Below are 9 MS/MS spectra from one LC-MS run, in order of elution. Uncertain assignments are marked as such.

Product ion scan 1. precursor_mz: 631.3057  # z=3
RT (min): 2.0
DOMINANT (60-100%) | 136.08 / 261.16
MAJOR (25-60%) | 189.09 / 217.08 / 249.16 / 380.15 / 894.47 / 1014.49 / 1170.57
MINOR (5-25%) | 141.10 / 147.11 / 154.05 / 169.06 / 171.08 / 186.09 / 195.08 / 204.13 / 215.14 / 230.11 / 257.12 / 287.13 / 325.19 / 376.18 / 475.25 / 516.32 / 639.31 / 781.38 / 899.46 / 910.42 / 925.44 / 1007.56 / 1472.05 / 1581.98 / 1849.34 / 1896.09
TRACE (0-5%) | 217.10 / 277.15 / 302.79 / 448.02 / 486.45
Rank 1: SEYITQGVDSSHIVDGK(cam)
Confidence in the match: 40%
Other contenders: SEYITQGVDSSHIVD(cam)GK [30%]
Too few site-determining ions to place the modification firmly.
Peaks accounted for, assuming the first: 136.08: immonium Y, 261.16: y2, 217.08: b2, 189.09: a2, 380.15: b3, 249.16: internal YI-CO, 1170.57: y11, 1014.49: y9, 186.09: internal QG, 475.25: y4, 376.18: y3, 230.11: internal TQ, 287.13: internal TQG, 899.46: y8, 215.14: internal IT, 204.13: y1, 277.15: internal YI

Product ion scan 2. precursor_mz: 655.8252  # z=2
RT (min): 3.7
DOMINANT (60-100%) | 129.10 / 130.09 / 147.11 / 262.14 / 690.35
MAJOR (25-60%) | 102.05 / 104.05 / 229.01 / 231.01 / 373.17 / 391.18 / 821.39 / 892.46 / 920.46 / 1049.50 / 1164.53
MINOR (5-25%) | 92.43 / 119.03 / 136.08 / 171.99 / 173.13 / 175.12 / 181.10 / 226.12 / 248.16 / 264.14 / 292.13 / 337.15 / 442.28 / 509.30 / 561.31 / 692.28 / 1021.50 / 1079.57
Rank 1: (cam)-RALYEMVEDK
Confidence in the match: 55%
Peaks accounted for: 262.14: y2, 147.11: y1, 129.10: y1-H2O, 130.09: y1-NH3, 690.35: b5, 821.39: b6, 1049.50: b8, 104.05: immonium M, 892.46: a7, 920.46: b7, 373.17: y3-H2O, 102.05: immonium E, 1164.53: b9, 391.18: y3, 136.08: immonium Y, 561.31: b4

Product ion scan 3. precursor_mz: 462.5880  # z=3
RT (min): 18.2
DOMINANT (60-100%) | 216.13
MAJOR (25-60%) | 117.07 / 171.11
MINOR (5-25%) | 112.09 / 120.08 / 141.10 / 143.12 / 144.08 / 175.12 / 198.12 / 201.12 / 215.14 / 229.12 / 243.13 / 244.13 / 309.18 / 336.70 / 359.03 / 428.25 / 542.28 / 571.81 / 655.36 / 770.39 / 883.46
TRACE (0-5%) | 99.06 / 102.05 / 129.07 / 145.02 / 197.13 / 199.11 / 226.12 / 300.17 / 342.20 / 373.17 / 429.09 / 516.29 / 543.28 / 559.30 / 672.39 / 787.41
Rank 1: (cam)-SVELIDIGGNRR
Confidence in the match: 70%
Peaks accounted for: 216.13: a2, 117.07: a1, 171.11: internal IG, 542.28: y5-NH3, 175.12: y1, 770.39: y7-NH3, 244.13: b2, 243.13: y4-NH3++, 229.12: internal VE, 112.09: immonium R-NH3, 143.12: internal IG-CO, 336.70: y6++, 571.81: y10++, 201.12: internal VE-CO, 655.36: y6-NH3, 883.46: y8-NH3, 559.30: y5, 373.17: b3, 226.12: b2-H2O, 787.41: y7, 672.39: y6, 342.20: internal VEL, 102.05: immonium E

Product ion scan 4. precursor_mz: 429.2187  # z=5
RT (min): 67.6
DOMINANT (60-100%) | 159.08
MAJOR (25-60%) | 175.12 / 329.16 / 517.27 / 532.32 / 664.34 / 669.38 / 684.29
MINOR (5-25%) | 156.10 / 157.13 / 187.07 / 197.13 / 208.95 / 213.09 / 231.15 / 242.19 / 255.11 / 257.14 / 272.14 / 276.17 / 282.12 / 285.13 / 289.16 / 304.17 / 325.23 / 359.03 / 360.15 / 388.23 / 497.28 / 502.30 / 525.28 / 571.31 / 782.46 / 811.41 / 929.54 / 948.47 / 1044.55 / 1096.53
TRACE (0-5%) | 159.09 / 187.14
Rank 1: GDRPVQIGSHFHFFEVNR
Confidence in the match: 99%
Peaks accounted for: 175.12: y1, 664.34: y5, 517.27: y4, 329.16: b3, 388.23: y3, 525.28: b5, 948.47: y7, 811.41: y6, 289.16: y2, 272.14: y2-NH3, 497.28: a5, 282.12: internal GSH

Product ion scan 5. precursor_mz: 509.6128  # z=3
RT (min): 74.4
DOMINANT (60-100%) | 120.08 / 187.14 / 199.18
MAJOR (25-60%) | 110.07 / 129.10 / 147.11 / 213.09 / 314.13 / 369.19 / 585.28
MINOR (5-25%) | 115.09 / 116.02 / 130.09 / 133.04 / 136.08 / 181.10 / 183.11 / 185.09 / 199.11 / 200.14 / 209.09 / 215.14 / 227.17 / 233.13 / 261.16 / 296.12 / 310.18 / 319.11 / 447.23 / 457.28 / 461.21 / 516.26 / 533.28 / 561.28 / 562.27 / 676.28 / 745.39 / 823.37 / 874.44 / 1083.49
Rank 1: LLPDTIEAINHYK
Confidence in the match: 99%
Peaks accounted for: 199.18: a2, 314.13: internal PDT, 129.10: y1-H2O, 147.11: y1, 110.07: immonium H, 136.08: immonium Y, 874.44: y7, 130.09: y1-NH3, 745.39: y6, 227.17: b2, 561.28: y4, 296.12: internal PDT-H2O, 310.18: y2, 447.23: y3

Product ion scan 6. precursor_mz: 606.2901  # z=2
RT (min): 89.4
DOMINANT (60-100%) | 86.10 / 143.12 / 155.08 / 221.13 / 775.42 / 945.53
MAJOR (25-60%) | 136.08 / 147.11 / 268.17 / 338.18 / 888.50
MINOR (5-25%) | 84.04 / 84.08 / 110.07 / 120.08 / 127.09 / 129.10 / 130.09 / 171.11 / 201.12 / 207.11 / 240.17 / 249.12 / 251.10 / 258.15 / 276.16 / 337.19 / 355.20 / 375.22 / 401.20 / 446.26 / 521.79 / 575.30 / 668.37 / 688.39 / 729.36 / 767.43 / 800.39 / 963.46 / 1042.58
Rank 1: TFYALYDYR
Confidence in the match: 75%
Peaks accounted for: 86.10: immonium L/I, 221.13: a2, 136.08: immonium Y, 338.18: y2, 120.08: immonium F, 963.46: y7, 249.12: b2, 800.39: y6, 729.36: y5

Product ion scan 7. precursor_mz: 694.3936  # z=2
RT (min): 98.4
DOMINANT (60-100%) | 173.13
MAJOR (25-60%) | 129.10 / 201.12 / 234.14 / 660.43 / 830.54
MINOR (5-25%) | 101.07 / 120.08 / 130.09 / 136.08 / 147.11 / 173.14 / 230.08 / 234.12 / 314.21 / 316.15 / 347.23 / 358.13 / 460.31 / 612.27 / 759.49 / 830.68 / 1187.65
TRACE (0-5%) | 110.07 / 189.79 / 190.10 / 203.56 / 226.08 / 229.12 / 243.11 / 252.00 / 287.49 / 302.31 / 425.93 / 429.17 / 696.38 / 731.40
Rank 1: SLDNQAVSILISK
Confidence in the match: 99%
Peaks accounted for: 173.13: a2, 201.12: b2, 830.54: y8, 234.14: y2, 129.10: y1-H2O, 660.43: y6, 759.49: y7, 460.31: y4, 347.23: y3, 147.11: y1, 101.07: immonium Q, 314.21: internal SIL, 1187.65: y11, 316.15: b3, 358.13: internal DNQ, 130.09: y1-NH3, 612.27: b6-NH3, 230.08: internal DN, 243.11: internal NQ, 229.12: internal LD

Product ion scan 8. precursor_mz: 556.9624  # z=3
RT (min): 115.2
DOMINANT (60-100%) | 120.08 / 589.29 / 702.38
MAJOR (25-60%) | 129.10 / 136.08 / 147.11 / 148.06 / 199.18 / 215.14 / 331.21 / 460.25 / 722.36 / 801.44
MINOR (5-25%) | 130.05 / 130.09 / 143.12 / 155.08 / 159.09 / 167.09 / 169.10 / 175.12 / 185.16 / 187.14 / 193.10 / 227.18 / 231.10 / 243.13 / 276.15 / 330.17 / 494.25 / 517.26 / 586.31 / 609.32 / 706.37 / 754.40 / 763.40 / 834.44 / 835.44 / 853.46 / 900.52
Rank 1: (cam)-WLHIDIAGPAYVEK
Confidence in the match: 55%
Other contenders: WLH(cam)IDIAGPAYVEK [15%]
Too few site-determining ions to place the modification firmly.
Peaks accounted for, assuming the first: 136.08: immonium Y, 129.10: y1-H2O, 722.36: b5, 147.11: y1, 835.44: b6, 159.09: immonium W, 609.32: y5, 763.40: y7, 130.09: y1-NH3, 706.37: y6, 276.15: y2, 834.44: y8, 494.25: b3

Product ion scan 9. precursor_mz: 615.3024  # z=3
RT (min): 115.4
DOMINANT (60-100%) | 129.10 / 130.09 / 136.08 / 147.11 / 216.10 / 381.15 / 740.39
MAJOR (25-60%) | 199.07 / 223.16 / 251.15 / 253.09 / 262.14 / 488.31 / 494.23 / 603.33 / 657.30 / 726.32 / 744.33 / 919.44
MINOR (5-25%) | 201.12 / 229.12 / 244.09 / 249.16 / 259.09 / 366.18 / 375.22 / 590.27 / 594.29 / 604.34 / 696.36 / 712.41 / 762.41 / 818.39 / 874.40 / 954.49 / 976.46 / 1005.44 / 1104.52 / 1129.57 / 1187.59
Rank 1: (cam)-GEHLYSFNVHDLLDK
Confidence in the match: 65%
Other contenders: GE(cam)HLYSFNVHDLLDK [5%]
Too few site-determining ions to place the modification firmly.
Peaks accounted for, assuming the first: 381.15: b3, 740.39: y6, 130.09: y1-NH3, 147.11: y1, 129.10: y1-H2O, 216.10: a2, 136.08: immonium Y, 262.14: y2, 494.23: b4, 603.33: y5, 223.16: internal HL-CO, 251.15: internal HL, 488.31: y4, 657.30: b5, 253.09: internal HD, 744.33: b6, 726.32: b6-H2O, 1104.52: b9, 1005.44: b8, 1187.59: y10, 229.12: internal DL, 366.18: internal HDL, 201.12: internal DL-CO, 375.22: y3, 244.09: b2

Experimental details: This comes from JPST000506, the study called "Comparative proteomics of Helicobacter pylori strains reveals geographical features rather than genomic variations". The sample was digested using trypsin.